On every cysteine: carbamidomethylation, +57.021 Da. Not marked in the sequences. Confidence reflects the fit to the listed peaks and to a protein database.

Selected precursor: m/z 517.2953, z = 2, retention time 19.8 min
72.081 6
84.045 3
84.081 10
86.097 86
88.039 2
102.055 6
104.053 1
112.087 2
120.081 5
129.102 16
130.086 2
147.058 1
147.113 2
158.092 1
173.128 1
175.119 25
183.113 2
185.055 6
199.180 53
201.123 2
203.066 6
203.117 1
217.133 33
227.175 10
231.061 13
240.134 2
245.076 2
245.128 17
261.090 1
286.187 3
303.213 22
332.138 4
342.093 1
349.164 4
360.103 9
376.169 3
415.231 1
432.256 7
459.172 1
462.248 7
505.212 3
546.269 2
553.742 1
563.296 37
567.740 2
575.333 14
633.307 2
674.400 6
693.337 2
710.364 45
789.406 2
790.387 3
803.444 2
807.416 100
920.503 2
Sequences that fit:
1. LLPFMEKR (confidence 99%)
Elemental formula: C48H80N12O11S
Error: -2.9 ppm
Observed mass: 1032.576 Da
Order not fixed by the main ion series: none
Fragment assignments:
72.081 6 unknown
84.045 3 imm(E-H2O)
84.081 10 imm(K-NH3)
86.097 86 imm(L/I)
88.039 2 unknown
102.055 6 imm(E)
104.053 1 imm(M)
112.087 2 imm(R-NH3)
120.081 5 imm(F)
129.102 16 unknown
130.086 2 unknown
147.058 1 unknown
147.113 2 unknown
158.092 1 y1-NH3
173.128 1 unknown
175.119 25 y1
183.113 2 unknown
185.055 6 unknown
199.180 53 a2
201.123 2 unknown
203.066 6 unknown
203.117 1 unknown
217.133 33 internal-PF-CO
227.175 10 b2
231.061 13 unknown
240.134 2 unknown
245.076 2 unknown
245.128 17 internal-PF
261.090 1 internal-ME
286.187 3 y2-NH3
303.213 22 y2
332.138 4 unknown
342.093 1 unknown
349.164 4 unknown
360.103 9 unknown
376.169 3 internal-PFM
415.231 1 y3-NH3
432.256 7 y3
459.172 1 unknown
462.248 7 unknown
505.212 3 internal-PFME
546.269 2 y4-NH3
553.742 1 unknown
563.296 37 y4
567.740 2 unknown
575.333 14 unknown
633.307 2 internal-PFMEK
674.400 6 unknown
693.337 2 y5-NH3
710.364 45 y5
789.406 2 y6-H2O
790.387 3 y6-NH3
803.444 2 unknown
807.416 100 y6
920.503 2 y7

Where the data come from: The sample was sourced from Plasmodium falciparum 3D7. Sample details: strain: 3D7; genotype: PfMed31 HA-tagged; treatment: bait: PfMed31-HA. For digestion, trypsin was used. Source instrument: Q Exactive.